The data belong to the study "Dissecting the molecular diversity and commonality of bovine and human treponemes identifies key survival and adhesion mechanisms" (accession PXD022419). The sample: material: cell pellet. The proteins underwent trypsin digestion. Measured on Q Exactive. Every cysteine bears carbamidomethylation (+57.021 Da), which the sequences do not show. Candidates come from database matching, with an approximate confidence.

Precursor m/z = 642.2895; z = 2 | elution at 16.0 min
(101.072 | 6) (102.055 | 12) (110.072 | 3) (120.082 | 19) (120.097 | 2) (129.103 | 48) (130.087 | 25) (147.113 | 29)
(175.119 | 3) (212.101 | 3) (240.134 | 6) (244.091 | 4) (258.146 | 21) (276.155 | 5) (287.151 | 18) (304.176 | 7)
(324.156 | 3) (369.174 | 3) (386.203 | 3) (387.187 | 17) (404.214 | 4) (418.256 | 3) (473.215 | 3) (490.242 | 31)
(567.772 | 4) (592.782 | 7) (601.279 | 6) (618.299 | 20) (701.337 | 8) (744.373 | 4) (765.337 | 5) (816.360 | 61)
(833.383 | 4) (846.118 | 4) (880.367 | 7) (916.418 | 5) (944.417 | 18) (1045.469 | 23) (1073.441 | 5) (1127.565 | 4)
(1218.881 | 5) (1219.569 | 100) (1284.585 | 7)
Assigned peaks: 101.072: imm Q | 102.055: imm E | 120.082: imm F | 129.103: y1-18 | 130.087: y1-17 | 147.113: y1 | 258.146: y2-18 | 276.155: y2 | 287.151: b2-17 | 304.176: b2 | 386.203: y3-18 | 387.187: y3-17 | 404.214: y3 | 473.215: b4-17 | 490.242: b4 | 601.279: b5-17 | 618.299: b5 | 701.337: b6-64 | 765.337: b6 | 816.360: b7-64 | 880.367: b7 | 944.417: b8-64
ID: FRADQM[Oxidation]DQEK [very high, 99%]
Mods: oxidation on M6; Formula: C52H82N16O20S; Error: +2.5 ppm; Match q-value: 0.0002; Neutral mass: 1282.564 Da; Residues the ladder does not order: F1-R2, A3-D4